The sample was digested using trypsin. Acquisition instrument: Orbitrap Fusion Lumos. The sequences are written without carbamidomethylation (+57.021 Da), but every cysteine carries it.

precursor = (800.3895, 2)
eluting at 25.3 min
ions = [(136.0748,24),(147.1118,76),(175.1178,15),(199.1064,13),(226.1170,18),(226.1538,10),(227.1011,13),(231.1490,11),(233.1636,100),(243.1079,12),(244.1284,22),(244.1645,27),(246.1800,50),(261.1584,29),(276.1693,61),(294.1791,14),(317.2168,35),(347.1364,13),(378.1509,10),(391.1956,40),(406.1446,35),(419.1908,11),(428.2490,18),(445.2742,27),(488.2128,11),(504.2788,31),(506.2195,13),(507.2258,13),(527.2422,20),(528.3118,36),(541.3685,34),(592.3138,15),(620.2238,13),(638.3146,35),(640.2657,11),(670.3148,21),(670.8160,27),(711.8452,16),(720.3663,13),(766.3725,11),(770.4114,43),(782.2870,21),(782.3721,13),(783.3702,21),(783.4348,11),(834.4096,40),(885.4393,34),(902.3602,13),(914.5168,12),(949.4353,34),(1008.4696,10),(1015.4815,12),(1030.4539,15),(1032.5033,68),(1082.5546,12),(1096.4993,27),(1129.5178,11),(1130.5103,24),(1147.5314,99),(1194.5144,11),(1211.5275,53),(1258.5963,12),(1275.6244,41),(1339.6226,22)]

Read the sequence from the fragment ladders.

Taking the precursor at m/z 800.3895 with its charge of 2+, we get a neutral mass of 1598.764 Da.

y ladder, read from the C-terminal end, beginning with water plus a proton (19.018):
y1 147.1118: +128.0940 = K
y2 246.1800: +99.0682 = V
y3 317.2168: +71.0368 = A
y4 445.2742: +128.0574 = Q
y5 592.3138: +147.0396 = M(+15.99)
y6 720.3663: +128.0525 = Q
y7 834.4096: +114.0433 = N
y8 949.4353: +115.0257 = D
y9 1096.4993: +147.0640 = F
y10 1211.5275: +115.0282 = D
y11 1339.6226: +128.0951 = K
Delta (MH+ - last y): 260.15 = maybe F + L/I; order not shown

The b ions, taken from the N-terminus, build up from a proton (1.007):
b2 261.1584: +260.1511 = maybe F + L/I; order not shown
b4 504.2788: +243.1204 = maybe D + K, or G + W, or R + S; order not shown
b6 766.3725: +262.0937 = maybe D + F, or M + M; order not shown
b8 1008.4696: +242.0971 = maybe N + Q; order not shown

That gives [260.1511]KDFDNQM[Oxidation]QAVK; these steps do not settle the rest.

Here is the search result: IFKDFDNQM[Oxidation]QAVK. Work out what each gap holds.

Gap 260.1511 -> IF (260.152)
The whole peptide comes to 1598.776 Da, against 1598.764 measured.

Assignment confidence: secure, 99%
Labelled peaks:
- y1, 147.11
- a2, 233.16
- y2, 246.18
- b2, 261.16
- y3, 317.22
- internal M[Oxidation]QA, 347.14
- internal FKD, 391.20
- y4-NH3, 428.25
- y4, 445.27
- b4, 504.28
- internal KDFD, 506.22
- y5-CH4SO, 528.31
- y5, 592.31
- y11-CH4SO(2+), 638.31
- y11(2+), 670.31
- y11(2+) iso1, 670.82
- y6, 720.37
- b6, 766.37
- y7-CH4SO, 770.41
- y7, 834.41
- y8-CH4SO, 885.44
- y8, 949.44
- b8, 1008.47
- y9-CH4SO, 1032.50
- y9, 1096.50
- y10-CH4SO, 1147.53
- y10, 1211.53
- y11-CH4SO, 1275.62
- y11, 1339.62